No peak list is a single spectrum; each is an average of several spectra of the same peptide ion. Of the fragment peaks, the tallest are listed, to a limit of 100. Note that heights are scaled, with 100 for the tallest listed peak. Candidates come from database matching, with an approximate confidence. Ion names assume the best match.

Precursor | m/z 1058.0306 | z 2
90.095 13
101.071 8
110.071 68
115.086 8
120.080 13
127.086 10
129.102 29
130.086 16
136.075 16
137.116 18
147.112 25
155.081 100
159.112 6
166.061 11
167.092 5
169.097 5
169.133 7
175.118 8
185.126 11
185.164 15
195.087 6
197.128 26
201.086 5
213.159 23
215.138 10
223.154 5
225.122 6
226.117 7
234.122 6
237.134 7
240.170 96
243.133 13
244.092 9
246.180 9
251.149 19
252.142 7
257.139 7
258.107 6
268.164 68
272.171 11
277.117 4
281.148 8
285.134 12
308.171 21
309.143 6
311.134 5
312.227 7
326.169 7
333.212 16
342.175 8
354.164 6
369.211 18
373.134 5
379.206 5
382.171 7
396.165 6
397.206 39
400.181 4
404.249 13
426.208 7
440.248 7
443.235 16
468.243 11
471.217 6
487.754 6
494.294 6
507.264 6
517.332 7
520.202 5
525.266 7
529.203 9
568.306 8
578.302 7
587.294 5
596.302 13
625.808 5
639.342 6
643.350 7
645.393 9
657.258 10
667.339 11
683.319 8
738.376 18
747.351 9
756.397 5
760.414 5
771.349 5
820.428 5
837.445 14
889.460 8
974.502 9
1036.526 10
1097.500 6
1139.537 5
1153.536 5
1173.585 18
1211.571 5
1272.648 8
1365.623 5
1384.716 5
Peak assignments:
110.071: imm(H)
129.102: y1-18
147.112: y1
308.171: int. AVH
1173.585: y10
333.212: y3
130.086: y1-17
120.080: imm(F)
404.249: y4
1036.526: y9
529.203: int. HFED
246.180: y2
645.393: y6
889.460: y8
1272.648: y11
101.071: a1
683.319: b7-18
517.332: y5
258.107: int. EAG
379.206: int. AAVH
760.414: y7
373.134: int. EDQ
520.202: int. FEDQ
587.294: y10^2
Rank 1: (cam)-AMIEAGAAAVHFEDQLASVK [weak, 55%]; or AM(cam)IEAGAAAVHFEDQLASVK [very weak, 35%]; or AMIE(cam)AGAAAVHFEDQLASVK [very weak, 10%]
Protein match: Isocitrate lyase (aceA, P0A9G6)

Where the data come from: Sample source (organism): Escherichia coli. The fragments were produced by HCD.